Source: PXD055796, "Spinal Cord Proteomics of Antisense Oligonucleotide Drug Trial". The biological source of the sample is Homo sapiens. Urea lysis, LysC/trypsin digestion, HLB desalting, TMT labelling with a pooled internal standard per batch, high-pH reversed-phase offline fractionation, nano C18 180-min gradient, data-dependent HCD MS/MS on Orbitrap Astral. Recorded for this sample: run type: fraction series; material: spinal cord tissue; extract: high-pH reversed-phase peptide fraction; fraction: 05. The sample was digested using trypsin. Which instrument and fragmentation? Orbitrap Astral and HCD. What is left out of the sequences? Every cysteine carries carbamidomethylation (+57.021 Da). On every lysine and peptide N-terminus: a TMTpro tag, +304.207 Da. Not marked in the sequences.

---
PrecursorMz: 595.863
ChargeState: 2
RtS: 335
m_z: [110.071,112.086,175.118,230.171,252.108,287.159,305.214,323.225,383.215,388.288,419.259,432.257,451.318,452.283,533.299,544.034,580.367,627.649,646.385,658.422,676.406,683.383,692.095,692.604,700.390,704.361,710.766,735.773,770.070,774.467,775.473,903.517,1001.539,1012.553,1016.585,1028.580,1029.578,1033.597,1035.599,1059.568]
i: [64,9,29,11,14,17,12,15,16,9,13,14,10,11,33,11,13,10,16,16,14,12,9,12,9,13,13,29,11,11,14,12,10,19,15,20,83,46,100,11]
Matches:
* NNLLGSLR, almost certain, 99%
Explained intensity: 19% | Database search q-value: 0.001 | Protein: Triacylglycerol hydrolase DDHD2 (DDHD2, O94830) | Residues: 588-595 | Neutral mass: 1189.711 Da
Annotated peaks: [(112.086, "imm. R-NH3"), (175.118, "y1"), (305.214, "intact tag"), (419.259, "b1"), (432.257, "y4"), (533.299, "b2"), (646.385, "b3"), (658.422, "y6"), (903.517, "b6")]